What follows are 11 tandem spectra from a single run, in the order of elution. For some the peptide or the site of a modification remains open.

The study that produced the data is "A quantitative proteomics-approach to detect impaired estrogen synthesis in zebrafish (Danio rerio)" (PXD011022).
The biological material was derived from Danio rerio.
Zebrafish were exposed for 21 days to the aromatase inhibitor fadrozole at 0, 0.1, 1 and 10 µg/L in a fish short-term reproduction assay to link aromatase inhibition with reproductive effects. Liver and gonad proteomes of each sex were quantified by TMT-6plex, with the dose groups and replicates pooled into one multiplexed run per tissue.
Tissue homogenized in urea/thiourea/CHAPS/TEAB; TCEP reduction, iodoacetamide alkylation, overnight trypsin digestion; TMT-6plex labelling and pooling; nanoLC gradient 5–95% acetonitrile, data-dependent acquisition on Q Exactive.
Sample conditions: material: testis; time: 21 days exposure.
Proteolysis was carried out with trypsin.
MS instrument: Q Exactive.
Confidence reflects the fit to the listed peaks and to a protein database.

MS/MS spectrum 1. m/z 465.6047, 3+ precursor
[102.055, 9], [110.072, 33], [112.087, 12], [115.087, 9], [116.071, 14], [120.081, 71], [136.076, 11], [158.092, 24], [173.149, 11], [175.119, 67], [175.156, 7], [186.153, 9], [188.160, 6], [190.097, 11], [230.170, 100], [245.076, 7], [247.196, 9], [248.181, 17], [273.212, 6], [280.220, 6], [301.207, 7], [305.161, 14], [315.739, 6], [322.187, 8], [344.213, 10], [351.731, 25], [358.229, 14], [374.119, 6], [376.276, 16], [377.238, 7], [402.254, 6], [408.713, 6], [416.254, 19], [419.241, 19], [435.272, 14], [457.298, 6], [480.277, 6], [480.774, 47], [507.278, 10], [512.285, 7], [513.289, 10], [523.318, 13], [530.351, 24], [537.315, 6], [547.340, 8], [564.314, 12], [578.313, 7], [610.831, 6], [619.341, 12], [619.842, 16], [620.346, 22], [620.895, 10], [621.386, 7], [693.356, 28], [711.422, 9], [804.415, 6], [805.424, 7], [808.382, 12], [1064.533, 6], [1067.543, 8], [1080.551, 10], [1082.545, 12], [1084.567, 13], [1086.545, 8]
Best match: [TMT6plex]-K[TMT6plex]DEELFR (99%)
Mods: a TMT 6/10/11-plex tag on the N-terminus and a TMT 6/10/11-plex tag on K1
Formula: C57[13C]8H105N13[15N]2O18
Mass error: -3.5 ppm
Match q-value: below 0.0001
Precursor neutral mass: 1393.792 Da
Peak annotations:
102.06  E immonium
112.09  R-17 immonium
120.08  F immonium
158.09  y1-17
175.12  y1
230.17  cleaved tag
305.16  y2-17
322.19  y2
351.73  b2^2+
374.12  int. DEE
416.25  b3^2+
435.27  y3
480.77  b4^2+
537.32  b5^2+
564.31  y4
693.36  y5
808.38  y6

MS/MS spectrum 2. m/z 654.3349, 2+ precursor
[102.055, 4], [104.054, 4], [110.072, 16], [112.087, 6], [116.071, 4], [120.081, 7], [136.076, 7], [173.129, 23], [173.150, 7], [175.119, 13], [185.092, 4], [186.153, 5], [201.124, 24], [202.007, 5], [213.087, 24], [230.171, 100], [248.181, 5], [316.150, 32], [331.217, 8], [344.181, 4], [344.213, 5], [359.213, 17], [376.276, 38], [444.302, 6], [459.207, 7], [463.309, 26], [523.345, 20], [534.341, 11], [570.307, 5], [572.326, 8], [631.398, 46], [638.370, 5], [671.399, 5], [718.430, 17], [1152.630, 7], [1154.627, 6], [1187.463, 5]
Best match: [Acetyl]-TSLDMSPASK[TMT6plex] (99%)
Mods: acetylation on the N-terminus and a TMT 6/10/11-plex tag on K10
Formula: C52[13C]4H95N12[15N]O20S
Mass error: -6.8 ppm
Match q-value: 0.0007
Precursor neutral mass: 1306.655 Da
Peak annotations:
104.05  M immonium
116.07  a1
213.09  b2-18
230.17  cleaved tag
316.15  int. SLD
344.18  b3
376.28  y1
459.21  b4
463.31  y2
534.34  y3
631.40  y4
718.43  y5

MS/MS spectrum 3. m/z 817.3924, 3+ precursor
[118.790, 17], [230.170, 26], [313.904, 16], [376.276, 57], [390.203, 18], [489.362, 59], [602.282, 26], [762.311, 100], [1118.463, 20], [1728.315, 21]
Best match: [TMT6plex]-C[Carbamidomethyl]PDC[Carbamidomethyl]PMQLSGDNEEVLK[TMT6plex] (90%)
Mods: a TMT 6/10/11-plex tag on the N-terminus, carbamidomethylation on C1, carbamidomethylation on C4 and a TMT 6/10/11-plex tag on K17
Formula: C96[13C]8H170N24[15N]2O35S3
Mass error: -5.7 ppm
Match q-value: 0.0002
Precursor neutral mass: 2449.155 Da
Peak annotations:
230.17  cleaved tag
376.28  y1
390.20  b1
489.36  y2
602.28  b3
762.31  b4
1118.46  b7

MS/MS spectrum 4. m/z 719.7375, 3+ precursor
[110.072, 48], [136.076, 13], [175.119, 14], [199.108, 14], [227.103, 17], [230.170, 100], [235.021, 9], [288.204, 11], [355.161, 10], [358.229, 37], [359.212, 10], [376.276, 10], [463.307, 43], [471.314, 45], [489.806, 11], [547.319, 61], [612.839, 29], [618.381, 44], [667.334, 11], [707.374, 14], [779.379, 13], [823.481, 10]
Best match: [TMT6plex]-LYK[TMT6plex]DDMLLEDSK[TMT6plex] (99%)
Mods: a TMT 6/10/11-plex tag on the N-terminus, a TMT 6/10/11-plex tag on K3 and a TMT 6/10/11-plex tag on K12
Formula: C88[13C]12H164N17[15N]3O29S
Mass error: -4.7 ppm
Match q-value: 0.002
Precursor neutral mass: 2156.191 Da
Peak annotations:
136.08  Y immonium
230.17  cleaved tag
376.28  y1
463.31  y2
489.81  b4^2+
547.32  b5^2+
612.84  b6^2+
707.37  y4

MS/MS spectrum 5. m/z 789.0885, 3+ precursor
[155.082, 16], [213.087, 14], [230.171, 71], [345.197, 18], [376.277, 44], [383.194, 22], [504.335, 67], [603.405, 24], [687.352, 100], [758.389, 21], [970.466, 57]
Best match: [TMT6plex]-DGLGDAPDPEAPGLDLVQK[TMT6plex] (90%)
Mods: a TMT 6/10/11-plex tag on the N-terminus and a TMT 6/10/11-plex tag on K19
Formula: C98[13C]8H171N23[15N]2O35
Mass error: -6.0 ppm
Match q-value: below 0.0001
Precursor neutral mass: 2364.244 Da
Peak annotations:
155.08  int. PG
213.09  int. PD
230.17  cleaved tag
345.20  b1
376.28  y1
383.19  int. PGLD
504.34  y2
603.41  y3
687.35  b5
758.39  b6
970.47  b8

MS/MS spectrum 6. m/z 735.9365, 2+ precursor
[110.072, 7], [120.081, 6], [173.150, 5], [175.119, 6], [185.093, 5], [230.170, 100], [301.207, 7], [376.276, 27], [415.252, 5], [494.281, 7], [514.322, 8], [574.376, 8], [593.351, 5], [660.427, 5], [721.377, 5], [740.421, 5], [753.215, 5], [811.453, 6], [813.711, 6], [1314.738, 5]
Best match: [TMT6plex]-YTVFALGNK[TMT6plex] (99%)
Mods: a TMT 6/10/11-plex tag on the N-terminus and a TMT 6/10/11-plex tag on K9
Formula: C64[13C]8H113N13[15N]2O17
Mass error: -4.3 ppm
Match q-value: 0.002
Precursor neutral mass: 1469.858 Da
Peak annotations:
120.08  F immonium
230.17  cleaved tag
376.28  y1
494.28  b2
593.35  b3
660.43  y4
740.42  b4
811.45  b5

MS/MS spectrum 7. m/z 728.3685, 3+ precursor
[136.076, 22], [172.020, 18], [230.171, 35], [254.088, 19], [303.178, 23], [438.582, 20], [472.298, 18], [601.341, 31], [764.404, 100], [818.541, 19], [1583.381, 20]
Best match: [TMT6plex]-LEEYVNTTTQTLEEQR (90%)
Mods: a TMT 6/10/11-plex tag on the N-terminus
Formula: C90[13C]4H152N23[15N]O35
Mass error: -5.5 ppm
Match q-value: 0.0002
Precursor neutral mass: 2182.084 Da
Peak annotations:
136.08  Y immonium
230.17  cleaved tag
303.18  y2
472.30  b2
601.34  b3
764.40  b4

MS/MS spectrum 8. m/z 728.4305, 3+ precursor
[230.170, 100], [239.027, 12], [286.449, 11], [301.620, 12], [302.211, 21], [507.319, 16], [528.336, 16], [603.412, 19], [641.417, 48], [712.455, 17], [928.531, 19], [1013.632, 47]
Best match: [TMT6plex]-IAGGLASELEPVVDK[TMT6plex]AR (90%)
Mods: a TMT 6/10/11-plex tag on the N-terminus and a TMT 6/10/11-plex tag on K15
Formula: C91[13C]8H169N23[15N]2O29
Mass error: -1.4 ppm
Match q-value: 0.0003
Precursor neutral mass: 2182.270 Da
Peak annotations:
230.17  cleaved tag
302.21  y3^2+
507.32  y7^2+
528.34  b4
603.41  y3
641.42  b5
712.46  b6
928.53  b8
1013.63  y7

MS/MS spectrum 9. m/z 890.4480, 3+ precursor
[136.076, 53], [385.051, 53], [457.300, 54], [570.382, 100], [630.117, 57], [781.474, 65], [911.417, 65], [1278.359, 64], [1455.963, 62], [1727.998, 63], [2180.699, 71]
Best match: [TMT6plex]-NLIPNIQC[Carbamidomethyl]VYGASVEDC[Carbamidomethyl]MK[TMT6plex] (60%)
Precursor neutral mass: 2668.322 Da
Peak annotations:
136.08  Y immonium
457.30  b2
570.38  b3
781.47  b5
911.42  y5

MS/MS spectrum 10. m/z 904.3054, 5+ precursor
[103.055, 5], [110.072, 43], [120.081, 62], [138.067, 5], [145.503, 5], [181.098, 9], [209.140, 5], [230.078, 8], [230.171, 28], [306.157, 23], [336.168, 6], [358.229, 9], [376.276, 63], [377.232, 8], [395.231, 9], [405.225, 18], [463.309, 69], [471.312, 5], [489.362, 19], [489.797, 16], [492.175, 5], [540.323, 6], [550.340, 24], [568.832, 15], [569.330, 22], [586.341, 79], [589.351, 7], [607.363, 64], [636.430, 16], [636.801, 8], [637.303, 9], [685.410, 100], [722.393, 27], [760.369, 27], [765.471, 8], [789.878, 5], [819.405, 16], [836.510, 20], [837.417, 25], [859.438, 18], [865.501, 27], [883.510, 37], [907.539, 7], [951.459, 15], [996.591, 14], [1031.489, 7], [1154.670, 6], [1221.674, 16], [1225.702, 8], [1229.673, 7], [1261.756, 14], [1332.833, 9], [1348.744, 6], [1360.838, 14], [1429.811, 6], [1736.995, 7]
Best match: [TMT6plex]-QIDVPTLTGAFGILPAHVPTLQVLRPGVVTVFNDDGSSK[TMT6plex] (90%)
Mods: a TMT 6/10/11-plex tag on the N-terminus and a TMT 6/10/11-plex tag on K39
Formula: C200[13C]8H336N50[15N]2O59
Mass error: -4.3 ppm
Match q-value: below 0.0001
Precursor neutral mass: 4516.491 Da
Peak annotations:
110.07  H immonium
120.08  F immonium
230.08  int. ND
230.17  cleaved tag
306.16  int. PAH
358.23  b1
376.28  y1
405.23  int. PAHV
463.31  y2
471.31  b2
492.18  int. FNDD
550.34  y3
586.34  b3
589.35  y4-18
607.36  y4
685.41  b4
722.39  y5
819.41  y6-18
837.42  y6
865.50  b6-18
883.51  b6
951.46  y7
996.59  b7
1154.67  b9
1225.70  b10
1229.67  y21^2+

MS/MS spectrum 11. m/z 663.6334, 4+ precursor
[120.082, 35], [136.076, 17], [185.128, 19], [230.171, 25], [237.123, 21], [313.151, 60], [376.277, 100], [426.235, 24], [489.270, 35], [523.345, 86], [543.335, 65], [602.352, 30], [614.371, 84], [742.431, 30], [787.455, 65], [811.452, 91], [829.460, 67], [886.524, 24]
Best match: [TMT6plex]-EALAQSVLAEVPSQLVTYFK[TMT6plex] (90%)
Mods: a TMT 6/10/11-plex tag on the N-terminus and a TMT 6/10/11-plex tag on K20
Formula: C117[13C]8H201N25[15N]2O35
Mass error: +2.2 ppm
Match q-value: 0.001
Precursor neutral mass: 2650.504 Da
Peak annotations:
120.08  F immonium
136.08  Y immonium
185.13  int. AL
230.17  cleaved tag
313.15  int. PSQ
376.28  y1
426.24  int. PSQL
523.35  y2
543.34  b3
614.37  b4
742.43  b5
787.46  y4
811.45  b6-18
829.46  b6
886.52  y5